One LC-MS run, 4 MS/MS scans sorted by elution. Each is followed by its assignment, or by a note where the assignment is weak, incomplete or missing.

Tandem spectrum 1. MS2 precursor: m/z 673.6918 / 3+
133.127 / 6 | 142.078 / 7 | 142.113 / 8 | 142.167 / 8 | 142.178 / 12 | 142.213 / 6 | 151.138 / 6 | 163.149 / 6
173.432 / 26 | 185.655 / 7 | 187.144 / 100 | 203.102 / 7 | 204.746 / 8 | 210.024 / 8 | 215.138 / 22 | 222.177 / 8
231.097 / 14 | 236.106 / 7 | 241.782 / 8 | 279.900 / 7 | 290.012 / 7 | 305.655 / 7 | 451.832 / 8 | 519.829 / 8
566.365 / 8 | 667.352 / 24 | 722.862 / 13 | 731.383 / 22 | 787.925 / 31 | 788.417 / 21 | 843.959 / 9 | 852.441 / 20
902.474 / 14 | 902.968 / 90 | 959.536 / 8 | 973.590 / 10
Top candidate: TLTEIQSTADR[+6.0201]QIFEEK[+4.0251]
Confidence: 90%
Peak identities:
151.138: y1+
667.352: y11++
731.383: y12++
787.925: y13++
852.441: y14++
902.968: y15++
215.138: b2+
133.127: y1-H2O+
722.862: y12-NH3++
187.144: a2+
203.102: TE-CO internal
231.097: TE internal

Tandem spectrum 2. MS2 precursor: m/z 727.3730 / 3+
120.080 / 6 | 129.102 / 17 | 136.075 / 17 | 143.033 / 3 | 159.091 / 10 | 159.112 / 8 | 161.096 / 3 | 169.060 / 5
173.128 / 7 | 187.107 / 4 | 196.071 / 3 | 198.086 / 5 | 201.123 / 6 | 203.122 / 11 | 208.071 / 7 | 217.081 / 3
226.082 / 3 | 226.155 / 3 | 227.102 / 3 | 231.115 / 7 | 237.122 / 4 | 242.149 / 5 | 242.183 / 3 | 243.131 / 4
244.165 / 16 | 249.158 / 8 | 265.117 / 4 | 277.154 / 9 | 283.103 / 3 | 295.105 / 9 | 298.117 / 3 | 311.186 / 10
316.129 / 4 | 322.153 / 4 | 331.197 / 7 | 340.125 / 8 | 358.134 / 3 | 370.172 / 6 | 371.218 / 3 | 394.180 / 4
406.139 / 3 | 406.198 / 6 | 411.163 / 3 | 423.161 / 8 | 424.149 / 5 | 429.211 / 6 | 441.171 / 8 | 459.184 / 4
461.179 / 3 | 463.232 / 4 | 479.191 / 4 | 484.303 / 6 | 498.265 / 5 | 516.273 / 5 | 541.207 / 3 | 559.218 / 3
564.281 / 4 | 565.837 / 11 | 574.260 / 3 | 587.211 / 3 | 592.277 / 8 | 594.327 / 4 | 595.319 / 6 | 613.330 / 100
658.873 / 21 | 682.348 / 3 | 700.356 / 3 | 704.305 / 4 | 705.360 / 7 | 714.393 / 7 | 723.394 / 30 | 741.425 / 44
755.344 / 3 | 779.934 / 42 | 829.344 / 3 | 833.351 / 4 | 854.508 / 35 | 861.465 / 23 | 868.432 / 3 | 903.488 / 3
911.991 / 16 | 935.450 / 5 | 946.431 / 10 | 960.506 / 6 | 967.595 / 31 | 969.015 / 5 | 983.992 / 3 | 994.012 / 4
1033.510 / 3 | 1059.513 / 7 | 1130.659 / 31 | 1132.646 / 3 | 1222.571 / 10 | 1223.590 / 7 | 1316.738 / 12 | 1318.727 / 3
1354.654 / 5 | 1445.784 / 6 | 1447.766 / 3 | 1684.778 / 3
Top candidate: NQKNYLAWYQQKPGQSPK picked at isotope +2
Confidence: 35%
Other candidates: NQKN[+0.9840]YLAWYQQKPGQSPK picked at isotope +1 15%
The extra dalton could be deamidation or an isotope peak.
Peak identities for the leading candidate:
244.165: y2+
331.197: y3+
516.273: y5+
613.330: y6+
741.425: y7+
371.218: y7++
243.131: b4++
129.102: y1-H2O+
226.155: y2-H2O+
498.265: y5-H2O+
595.319: y6-H2O+
700.356: y12-H2O++
226.082: b2-NH3+
370.172: PGQS internal
136.075: imm. Y
159.091: imm. W

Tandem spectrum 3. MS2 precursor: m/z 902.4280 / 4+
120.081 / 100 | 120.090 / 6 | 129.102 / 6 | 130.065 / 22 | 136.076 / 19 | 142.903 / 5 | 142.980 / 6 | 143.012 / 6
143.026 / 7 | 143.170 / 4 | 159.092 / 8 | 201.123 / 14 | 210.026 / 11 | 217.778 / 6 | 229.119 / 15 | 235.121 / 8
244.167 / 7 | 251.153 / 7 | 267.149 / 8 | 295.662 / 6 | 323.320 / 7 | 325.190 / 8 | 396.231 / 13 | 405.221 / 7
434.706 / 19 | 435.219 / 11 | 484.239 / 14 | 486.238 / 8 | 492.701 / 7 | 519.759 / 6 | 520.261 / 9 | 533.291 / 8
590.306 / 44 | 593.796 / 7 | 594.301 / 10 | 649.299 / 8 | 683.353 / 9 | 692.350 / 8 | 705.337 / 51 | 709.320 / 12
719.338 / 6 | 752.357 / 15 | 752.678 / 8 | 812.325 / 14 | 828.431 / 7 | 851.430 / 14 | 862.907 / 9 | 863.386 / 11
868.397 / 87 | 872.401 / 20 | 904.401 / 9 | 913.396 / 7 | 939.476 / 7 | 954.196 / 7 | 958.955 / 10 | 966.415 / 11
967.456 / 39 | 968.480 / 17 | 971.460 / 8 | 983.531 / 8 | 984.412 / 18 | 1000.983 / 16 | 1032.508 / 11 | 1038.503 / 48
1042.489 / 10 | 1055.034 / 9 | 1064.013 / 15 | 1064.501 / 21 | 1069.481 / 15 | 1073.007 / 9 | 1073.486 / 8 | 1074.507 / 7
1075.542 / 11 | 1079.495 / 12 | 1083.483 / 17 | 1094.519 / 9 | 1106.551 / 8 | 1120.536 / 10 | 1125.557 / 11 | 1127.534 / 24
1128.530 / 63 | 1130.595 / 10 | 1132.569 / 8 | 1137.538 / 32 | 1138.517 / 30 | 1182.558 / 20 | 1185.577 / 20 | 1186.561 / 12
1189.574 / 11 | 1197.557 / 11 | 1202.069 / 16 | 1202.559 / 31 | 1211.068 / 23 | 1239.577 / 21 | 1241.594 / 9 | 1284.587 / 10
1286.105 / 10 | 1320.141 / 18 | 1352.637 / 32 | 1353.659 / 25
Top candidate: VEMEDAHTAVVGIPHGLDNW[+15.9949]SFFAVYDGHAGSR[+6.0201]
Confidence: 70%
Other candidates: VEMEDAHTAVVGIPH[+15.9949]GLDNWSFFAVYDGHAGSR[+6.0201] 20%
Same sequence; the site is what is uncertain.
Peak identities for the leading candidate:
325.190: y3+
396.231: y4+
533.291: y5+
267.149: y5++
590.306: y6+
295.662: y6++
705.337: y7+
868.397: y8+
434.706: y8++
967.456: y9+
484.239: y9++
1038.503: y10+
519.759: y10++
1185.577: y11+
1079.495: y19++
752.357: y20+++
229.119: b2+
812.325: b7+
984.412: b9+
492.701: b9++
1083.483: b10+
1182.558: b11+
1239.577: b12+
1352.637: b13+
1094.519: b20++
966.415: b9-H2O+
1202.559: b22-H2O++
201.123: a2+
235.121: PH internal
120.081: imm. F
136.076: imm. Y
159.092: imm. W

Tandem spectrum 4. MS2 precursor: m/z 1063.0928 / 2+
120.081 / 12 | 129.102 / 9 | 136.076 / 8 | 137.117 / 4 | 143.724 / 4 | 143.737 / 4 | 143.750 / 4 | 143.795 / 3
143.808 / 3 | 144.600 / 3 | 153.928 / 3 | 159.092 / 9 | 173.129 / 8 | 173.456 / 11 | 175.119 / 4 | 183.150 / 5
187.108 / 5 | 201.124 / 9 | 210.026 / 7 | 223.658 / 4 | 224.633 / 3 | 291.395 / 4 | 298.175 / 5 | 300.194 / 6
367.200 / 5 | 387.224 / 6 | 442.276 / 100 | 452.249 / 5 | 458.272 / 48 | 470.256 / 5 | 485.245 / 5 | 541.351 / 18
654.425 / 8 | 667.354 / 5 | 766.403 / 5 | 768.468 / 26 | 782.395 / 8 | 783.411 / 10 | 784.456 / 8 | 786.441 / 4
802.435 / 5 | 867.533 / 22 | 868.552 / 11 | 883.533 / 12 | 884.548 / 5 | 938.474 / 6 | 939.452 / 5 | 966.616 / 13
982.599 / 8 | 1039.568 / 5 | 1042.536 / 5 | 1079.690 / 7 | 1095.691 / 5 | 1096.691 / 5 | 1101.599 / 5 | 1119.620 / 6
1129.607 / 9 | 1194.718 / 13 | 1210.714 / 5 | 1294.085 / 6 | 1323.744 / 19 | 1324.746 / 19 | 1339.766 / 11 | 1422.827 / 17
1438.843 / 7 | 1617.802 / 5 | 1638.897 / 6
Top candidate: unassigned

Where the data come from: Proteins were digested with trypsin. The spectra come from Orbitrap Fusion, and fragmentation was by HCD.